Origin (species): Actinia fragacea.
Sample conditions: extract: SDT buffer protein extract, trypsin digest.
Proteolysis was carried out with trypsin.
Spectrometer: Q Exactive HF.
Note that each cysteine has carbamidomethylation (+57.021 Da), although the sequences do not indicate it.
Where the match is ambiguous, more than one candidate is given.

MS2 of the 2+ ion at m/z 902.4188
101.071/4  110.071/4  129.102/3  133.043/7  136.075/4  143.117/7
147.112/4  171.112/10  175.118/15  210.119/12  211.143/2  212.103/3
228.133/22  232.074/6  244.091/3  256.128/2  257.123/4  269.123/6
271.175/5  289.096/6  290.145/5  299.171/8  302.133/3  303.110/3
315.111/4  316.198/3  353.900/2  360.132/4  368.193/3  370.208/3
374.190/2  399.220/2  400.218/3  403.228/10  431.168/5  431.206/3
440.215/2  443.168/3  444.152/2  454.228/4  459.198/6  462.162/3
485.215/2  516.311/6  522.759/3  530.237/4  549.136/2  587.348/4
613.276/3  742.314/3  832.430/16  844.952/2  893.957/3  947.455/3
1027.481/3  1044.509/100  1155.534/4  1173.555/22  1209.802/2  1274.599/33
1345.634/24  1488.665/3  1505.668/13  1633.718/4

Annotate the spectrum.
175.118 is y1, 290.145 is y2, 403.228 is y3, 516.311 is y4, 587.348 is y5, 832.430 is y7, 947.455 is y8, 1044.509 is y9, 522.759 is y9^2+, 1173.555 is y10, 1274.599 is y11, 1345.634 is y12, 1505.668 is y13, 1633.718 is y15, 171.112 is b2, 228.133 is b3, 299.171 is b4, 459.198 is b5, 530.237 is b6, 1027.481 is y9-NH3, 1155.534 is y10-H2O, 613.276 is b7-H2O, 742.314 is b8-H2O, 143.117 is a2, 271.175 is a4, 431.206 is a5, 232.074 is internal-AC, 289.096 is internal-GAC, 302.133 is internal-ATE, 303.110 is internal-ACA, 360.132 is internal-GACA, 462.162 is internal-CATE, 133.043 is imm(C(cam))

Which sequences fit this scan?
* AVGACATEPDNMAIIDR	99%

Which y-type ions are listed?
y1, y2, y3, y4, y5, y7, y8, y9, y10, y11, y12, y13 and y15.

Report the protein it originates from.
Armadillo repeat-containing protein 4-like (LOC116295602, A0A6P8HVG8, Actinia tenebrosa), residues 847 to 863.

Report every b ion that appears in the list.
b2, b3, b4, b5 and b6.